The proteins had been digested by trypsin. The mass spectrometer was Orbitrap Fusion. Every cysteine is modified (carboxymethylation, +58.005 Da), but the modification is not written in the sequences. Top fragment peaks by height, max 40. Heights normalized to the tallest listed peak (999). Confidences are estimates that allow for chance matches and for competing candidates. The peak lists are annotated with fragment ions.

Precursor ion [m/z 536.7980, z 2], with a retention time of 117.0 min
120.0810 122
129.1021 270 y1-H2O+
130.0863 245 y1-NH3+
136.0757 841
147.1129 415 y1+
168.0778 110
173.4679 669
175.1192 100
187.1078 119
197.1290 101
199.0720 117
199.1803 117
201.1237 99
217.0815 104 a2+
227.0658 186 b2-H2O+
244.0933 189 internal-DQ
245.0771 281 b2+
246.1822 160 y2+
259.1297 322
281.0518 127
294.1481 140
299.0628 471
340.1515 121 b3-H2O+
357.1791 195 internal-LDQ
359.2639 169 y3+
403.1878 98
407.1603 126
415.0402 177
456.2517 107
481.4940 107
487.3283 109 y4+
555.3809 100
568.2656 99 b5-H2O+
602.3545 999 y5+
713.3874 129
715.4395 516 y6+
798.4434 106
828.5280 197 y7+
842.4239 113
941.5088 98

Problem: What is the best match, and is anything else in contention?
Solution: EDLLDQLVK
Probability correct: 99%